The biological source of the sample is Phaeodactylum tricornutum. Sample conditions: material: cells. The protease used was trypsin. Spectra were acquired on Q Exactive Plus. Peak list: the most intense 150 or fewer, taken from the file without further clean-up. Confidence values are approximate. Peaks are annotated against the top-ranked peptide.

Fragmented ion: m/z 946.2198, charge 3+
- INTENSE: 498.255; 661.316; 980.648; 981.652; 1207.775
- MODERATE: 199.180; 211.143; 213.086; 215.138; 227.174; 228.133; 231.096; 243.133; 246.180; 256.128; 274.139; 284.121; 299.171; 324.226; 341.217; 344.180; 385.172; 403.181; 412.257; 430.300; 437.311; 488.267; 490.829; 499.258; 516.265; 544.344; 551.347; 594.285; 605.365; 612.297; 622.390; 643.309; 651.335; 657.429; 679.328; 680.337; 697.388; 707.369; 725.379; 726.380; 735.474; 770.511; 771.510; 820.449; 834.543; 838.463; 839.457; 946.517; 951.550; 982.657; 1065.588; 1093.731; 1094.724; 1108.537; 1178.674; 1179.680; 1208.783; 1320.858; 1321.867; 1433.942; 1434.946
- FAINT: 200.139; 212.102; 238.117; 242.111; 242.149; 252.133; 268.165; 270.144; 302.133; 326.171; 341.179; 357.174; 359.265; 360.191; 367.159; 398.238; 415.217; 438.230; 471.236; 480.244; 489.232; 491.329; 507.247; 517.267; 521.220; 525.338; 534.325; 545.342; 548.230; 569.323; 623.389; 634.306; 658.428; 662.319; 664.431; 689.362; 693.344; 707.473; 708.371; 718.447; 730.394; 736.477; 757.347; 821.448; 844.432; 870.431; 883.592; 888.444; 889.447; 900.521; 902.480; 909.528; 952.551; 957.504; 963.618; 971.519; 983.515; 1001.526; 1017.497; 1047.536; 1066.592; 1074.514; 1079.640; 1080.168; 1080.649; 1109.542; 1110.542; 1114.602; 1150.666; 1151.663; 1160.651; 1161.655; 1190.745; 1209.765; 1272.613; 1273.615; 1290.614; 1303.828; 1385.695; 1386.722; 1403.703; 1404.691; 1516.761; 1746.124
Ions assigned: y2+ +VK 246.180 | y3+ +L 359.265 | y4+ +A 430.300 | y5+ +N 544.344 | y6+ +L 657.429 | y7+ +L 770.511 | y8+ +I 883.592 | y9+ +P 980.648 | y9++ 490.829 | y10+ +L 1093.731 | y11+ +N 1207.775 | y12+ +L 1320.858 | y13+ +L 1433.942 | b3+ +TAT 274.139 | b4+ +E 403.181 | b5+ +L 516.265 | b6+ +Y 679.328 | b13+ 1290.614 | b14+ +L 1403.703 | y9-NH3+ 963.618 | y11-NH3+ 1190.745 | y12-NH3+ 1303.828 | b3-H2O+ 256.128 | b4-H2O+ 385.172 | b5-H2O+ 498.255 | b6-H2O+ 661.316 | b11-H2O+ 1074.514 | b13-H2O+ 1272.613 | b14-H2O+ 1385.695 | a5+ 488.267 | a6+ 651.335 | LL-CO internal 199.180 | LN-CO internal 200.139 | LP internal 211.143 | TE-H2O internal 213.086 | TL internal 215.138 | LL internal 227.174 | LN internal 228.133 | TE internal 231.096 | SGP internal 242.111 | EL internal 243.133 | PAT-H2O internal 252.133 | PAT internal 270.144 | ATE-H2O internal 284.121 | LNA internal 299.171 | ATE internal 302.133 | LPI internal 324.226 | TEL-H2O internal 326.171 | LLN internal 341.217 | TEL internal 344.180 | PATS internal 357.174 | NALV internal 398.238 | LLNA internal 412.257 | ATEL internal 415.217 | LPIL internal 437.311 | TELY internal 507.247 | PILLNA internal 622.390 | y9++ iso1 491.329 | b5-H2O+ iso1 499.258 | b5+ iso1 517.267 | y5+ iso1 545.342 | PILLNA internal iso1 623.389 | y6+ iso1 658.428 | b6-H2O+ iso1 662.319 | b6+ iso1 680.337 | y7+ iso1 771.510 | y9+ iso1 981.652 | y9+ iso2 982.657 | y11+ iso1 1208.783 | b13-H2O+ iso1 1273.615 | y12+ iso1 1321.867 | y13+ iso1 1434.946
Top hit: TATELYPATSGPTLLLNLPILLNALVK, 0.99
Precursor error: +0.5 ppm | Intensity explained: 65% | Taxon: Phaeodactylum tricornutum